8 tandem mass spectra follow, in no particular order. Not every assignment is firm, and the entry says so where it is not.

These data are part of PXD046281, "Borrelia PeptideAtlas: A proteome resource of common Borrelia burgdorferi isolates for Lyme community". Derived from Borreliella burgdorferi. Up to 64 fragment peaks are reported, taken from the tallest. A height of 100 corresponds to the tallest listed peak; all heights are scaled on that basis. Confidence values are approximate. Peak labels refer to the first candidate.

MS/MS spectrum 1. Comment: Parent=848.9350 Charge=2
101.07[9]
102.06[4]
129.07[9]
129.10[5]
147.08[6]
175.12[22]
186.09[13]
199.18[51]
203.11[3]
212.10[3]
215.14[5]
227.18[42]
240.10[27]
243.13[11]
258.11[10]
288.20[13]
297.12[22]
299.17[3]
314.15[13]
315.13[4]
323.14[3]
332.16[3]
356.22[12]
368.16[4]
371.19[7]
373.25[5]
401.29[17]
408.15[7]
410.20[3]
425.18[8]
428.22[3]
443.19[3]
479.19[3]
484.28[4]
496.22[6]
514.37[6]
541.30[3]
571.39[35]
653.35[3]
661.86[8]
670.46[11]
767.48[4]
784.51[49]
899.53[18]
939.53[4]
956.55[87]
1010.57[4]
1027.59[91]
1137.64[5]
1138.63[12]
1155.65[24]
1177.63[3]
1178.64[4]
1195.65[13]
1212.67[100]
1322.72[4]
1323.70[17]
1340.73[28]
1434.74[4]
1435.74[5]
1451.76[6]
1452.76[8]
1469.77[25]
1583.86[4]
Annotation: -
Hits: unassigned

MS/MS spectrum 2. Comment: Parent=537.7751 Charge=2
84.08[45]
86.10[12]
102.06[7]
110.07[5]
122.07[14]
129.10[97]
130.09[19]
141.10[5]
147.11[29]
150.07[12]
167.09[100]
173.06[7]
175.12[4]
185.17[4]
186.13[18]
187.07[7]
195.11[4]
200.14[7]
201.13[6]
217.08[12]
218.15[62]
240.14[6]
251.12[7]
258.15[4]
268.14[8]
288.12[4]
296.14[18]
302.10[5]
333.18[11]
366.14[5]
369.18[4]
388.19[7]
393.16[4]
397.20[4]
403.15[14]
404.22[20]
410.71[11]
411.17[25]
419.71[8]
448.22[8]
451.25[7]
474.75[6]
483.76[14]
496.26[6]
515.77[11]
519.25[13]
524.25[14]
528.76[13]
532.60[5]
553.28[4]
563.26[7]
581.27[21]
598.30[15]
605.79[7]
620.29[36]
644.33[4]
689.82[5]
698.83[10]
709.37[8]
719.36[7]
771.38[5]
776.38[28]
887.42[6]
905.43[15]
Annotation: -
Hits: no confident match

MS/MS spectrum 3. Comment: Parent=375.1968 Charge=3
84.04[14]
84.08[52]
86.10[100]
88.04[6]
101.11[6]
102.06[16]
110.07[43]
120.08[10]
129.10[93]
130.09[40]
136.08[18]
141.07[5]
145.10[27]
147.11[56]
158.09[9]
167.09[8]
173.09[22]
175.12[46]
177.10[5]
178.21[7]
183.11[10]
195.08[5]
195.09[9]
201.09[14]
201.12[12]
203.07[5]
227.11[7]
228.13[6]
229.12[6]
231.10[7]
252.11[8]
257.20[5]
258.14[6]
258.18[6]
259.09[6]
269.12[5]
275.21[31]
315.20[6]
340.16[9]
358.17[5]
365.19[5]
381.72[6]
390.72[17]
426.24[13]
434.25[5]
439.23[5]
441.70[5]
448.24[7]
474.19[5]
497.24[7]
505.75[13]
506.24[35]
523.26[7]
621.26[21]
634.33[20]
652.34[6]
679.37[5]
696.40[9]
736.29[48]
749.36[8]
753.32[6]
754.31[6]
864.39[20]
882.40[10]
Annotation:
147.11	y1
275.21	y2
882.40	y7
441.70	y7 2+
621.26	b5
736.29	b6
129.10	y1-H2O
130.09	y1-NH3
257.20	y2-H2O
258.18	y2-NH3
749.36	y6-H2O
864.39	y7-H2O
426.24	b4-H3PO4
101.11	a1
84.08	immonium K-NH3
86.10	immonium L/I
Hits:
  KLN[Deamidated]S[Phospho]PN[Deamidated]LKK [0.95]
Explained intensity: 49%
Residues whose order the peaks leave open: K1-L2, N3-P5

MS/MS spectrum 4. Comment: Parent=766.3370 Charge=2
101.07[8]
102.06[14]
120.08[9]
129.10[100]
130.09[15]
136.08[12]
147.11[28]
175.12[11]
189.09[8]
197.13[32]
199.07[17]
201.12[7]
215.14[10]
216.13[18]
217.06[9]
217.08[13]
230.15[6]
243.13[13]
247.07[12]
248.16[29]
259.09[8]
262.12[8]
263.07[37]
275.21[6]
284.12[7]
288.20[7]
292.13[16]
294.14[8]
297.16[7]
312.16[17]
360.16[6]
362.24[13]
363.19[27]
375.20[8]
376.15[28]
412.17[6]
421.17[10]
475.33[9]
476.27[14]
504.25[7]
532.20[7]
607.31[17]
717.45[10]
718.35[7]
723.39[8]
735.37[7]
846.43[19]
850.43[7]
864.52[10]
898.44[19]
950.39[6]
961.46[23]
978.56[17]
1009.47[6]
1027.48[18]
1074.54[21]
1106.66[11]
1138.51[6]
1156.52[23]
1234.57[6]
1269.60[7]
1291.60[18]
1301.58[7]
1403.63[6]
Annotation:
147.11	y1
248.16	y2
363.19	y3
476.27	y4
607.31	y5
735.37	y6
898.44	y7
1027.48	y8
1156.52	y9
1269.60	y10
263.07	b2
376.15	b3
129.10	y1-H2O
130.09	y1-NH3
230.15	y2-H2O
718.35	y6-NH3
1009.47	y8-H2O
1138.51	y9-H2O
199.07	b2-CH4SO
312.16	b3-CH4SO
360.16	internal MID
421.17	internal EYQ
101.07	immonium Q
102.06	immonium E
136.08	immonium Y
Hits:
  M[Oxidation]DLEEYQMIDTK [0.99]
Explained intensity: 53%
Residues whose order the peaks leave open: M1-D2

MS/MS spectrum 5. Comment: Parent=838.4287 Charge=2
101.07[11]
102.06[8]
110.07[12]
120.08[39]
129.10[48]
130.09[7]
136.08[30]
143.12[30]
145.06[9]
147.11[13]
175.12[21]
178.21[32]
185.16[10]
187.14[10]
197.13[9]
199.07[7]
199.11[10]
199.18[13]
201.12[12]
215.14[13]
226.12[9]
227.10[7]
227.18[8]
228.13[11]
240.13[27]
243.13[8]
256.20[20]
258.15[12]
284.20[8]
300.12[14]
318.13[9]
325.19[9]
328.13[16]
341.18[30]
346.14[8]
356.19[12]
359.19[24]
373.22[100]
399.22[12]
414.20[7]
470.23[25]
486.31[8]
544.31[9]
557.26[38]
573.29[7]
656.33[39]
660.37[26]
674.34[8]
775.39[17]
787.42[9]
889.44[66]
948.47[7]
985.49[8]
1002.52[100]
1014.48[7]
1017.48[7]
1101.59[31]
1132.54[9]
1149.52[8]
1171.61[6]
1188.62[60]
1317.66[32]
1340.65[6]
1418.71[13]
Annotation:
175.12	y1
373.22	y3
486.31	y4
660.37	y6
775.39	y7
889.44	y8
1002.52	y9
1101.59	y10
1188.62	y11
1317.66	y12
1418.71	y13
356.19	y3-NH3
985.49	y9-NH3
1171.61	y11-NH3
187.14	internal LT-CO
197.13	internal LT-H2O
199.11	internal PT
201.12	internal SI
215.14	internal LT
228.13	internal LN
300.12	internal TES-H2O
318.13	internal TES
399.22	internal SIPT
102.06	immonium E
Hits:
  [Acetyl]-TLTESVLNDSSIPTR with an M+1 precursor [0.90]
Explained intensity: 49%
Residues whose order the peaks leave open: T1-L2, P13-T14

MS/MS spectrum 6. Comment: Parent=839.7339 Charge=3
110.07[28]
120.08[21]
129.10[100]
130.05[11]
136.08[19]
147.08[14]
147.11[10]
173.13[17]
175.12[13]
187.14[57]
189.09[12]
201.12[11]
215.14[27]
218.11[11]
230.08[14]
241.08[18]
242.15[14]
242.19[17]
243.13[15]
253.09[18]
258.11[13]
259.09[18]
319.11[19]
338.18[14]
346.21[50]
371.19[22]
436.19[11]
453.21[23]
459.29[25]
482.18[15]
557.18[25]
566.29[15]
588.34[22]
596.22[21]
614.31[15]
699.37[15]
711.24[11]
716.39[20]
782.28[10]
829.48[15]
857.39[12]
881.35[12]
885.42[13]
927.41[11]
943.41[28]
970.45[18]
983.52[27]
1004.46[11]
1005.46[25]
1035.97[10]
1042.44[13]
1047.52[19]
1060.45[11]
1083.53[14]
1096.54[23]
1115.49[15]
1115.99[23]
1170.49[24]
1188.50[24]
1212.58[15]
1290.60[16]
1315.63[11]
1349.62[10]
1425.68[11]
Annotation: -
Hits: none found

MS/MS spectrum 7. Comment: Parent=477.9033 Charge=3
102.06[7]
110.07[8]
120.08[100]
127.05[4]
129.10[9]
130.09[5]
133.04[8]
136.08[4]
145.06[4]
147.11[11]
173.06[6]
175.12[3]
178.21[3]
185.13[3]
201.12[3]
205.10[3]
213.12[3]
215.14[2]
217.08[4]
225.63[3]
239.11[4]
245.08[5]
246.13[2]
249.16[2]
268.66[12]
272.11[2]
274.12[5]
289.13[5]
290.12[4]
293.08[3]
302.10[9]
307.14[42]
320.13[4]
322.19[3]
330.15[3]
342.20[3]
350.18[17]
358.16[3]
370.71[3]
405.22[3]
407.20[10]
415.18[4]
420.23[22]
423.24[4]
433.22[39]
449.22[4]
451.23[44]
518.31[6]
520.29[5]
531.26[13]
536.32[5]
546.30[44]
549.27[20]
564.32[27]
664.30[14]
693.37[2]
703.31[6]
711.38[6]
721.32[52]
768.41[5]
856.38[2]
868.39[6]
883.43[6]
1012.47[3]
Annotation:
147.11	y1
350.18	b3
451.23	b4
564.32	b5
711.38	b6
129.10	y1-H2O
130.09	y1-NH3
433.22	b4-H2O
546.30	b5-H2O
693.37	b6-H2O
322.19	a3
423.24	a4
536.32	a5
215.14	internal TI
110.07	immonium H
120.08	immonium F
Hits:
  [Acetyl]-VHATIFFIFS[Phospho]K [0.90]
Explained intensity: 48%
Residues whose order the peaks leave open: V1-A3, F7-S10

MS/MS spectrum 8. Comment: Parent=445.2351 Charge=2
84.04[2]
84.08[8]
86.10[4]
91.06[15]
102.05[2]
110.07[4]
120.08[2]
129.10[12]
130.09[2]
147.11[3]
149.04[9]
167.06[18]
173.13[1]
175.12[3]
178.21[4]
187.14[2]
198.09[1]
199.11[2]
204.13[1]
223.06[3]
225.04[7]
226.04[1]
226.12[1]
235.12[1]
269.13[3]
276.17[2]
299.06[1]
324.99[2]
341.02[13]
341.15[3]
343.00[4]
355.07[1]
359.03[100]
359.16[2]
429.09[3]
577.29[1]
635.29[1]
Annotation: -
Hits: no peptide assigned